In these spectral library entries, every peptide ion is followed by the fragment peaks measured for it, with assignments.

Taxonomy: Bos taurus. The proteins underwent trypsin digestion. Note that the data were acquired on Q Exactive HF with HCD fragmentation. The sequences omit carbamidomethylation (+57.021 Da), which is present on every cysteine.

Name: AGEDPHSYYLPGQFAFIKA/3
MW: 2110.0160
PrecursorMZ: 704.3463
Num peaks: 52
143.12 9
147.11 8
154.98 8
155.08 14 internal PG
159.09 8
172.11 13
173.13 10
175.12 9
181.10 8
185.16 10
187.14 20
197.13 10
198.28 8
201.12 75 y2-NH3
215.14 9
218.15 61 y2
219.11 12 internal FA
229.12 17
229.14 9
235.12 18 internal PH
241.08 9
242.19 14 internal IK
274.19 9
283.14 51 internal PGQ
304.13 39 b6++
314.17 11
315.17 8
336.15 9
358.17 9
366.18 11 internal FAF
404.20 10
478.30 15 y4
489.77 18 y9++
501.25 26 internal PGQFA
503.76 9
549.34 17 y5
567.40 8
623.10 9
631.28 14
642.18 9
648.31 40
696.41 10 y6
743.37 22
761.39 31
836.41 9
857.35 18 b8
881.49 17 y8
893.42 10
942.00 13
978.54 100 y9
1020.40 70 b9
1133.49 54 b10
Match confidence: 99%

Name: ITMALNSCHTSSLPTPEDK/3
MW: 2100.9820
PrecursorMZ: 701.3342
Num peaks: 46
142.12 52
147.11 26 y1
153.14 10
153.74 7
157.10 15
171.20 7
171.90 8
175.09 10 internal MA-CO
187.14 97 a2
197.13 37 b2-H2O
201.12 9 internal SL
203.09 20 internal MA
205.10 24 internal TM-CO
215.14 62 b2
225.10 11
233.09 13 internal TM
262.14 41 y2
264.18 7
283.15 9
296.08 7
304.10 15
304.14 33
328.17 31 b3-H2O
342.13 22 internal PED
372.22 9
383.77 9
417.22 20 b4
470.23 10 y4-H2O
488.24 100 y4
540.23 8
668.32 11 y6-H2O
686.33 80 y6
692.17 14
786.85 15 y14++
799.40 10
834.39 12 y15-H2O++
835.17 9
944.42 18 y17++
944.95 11
973.49 17 y9
994.96 13 y18++
1074.52 16 y10
1184.50 9
1202.53 12
1285.53 11
1906.12 10
Match confidence: 99%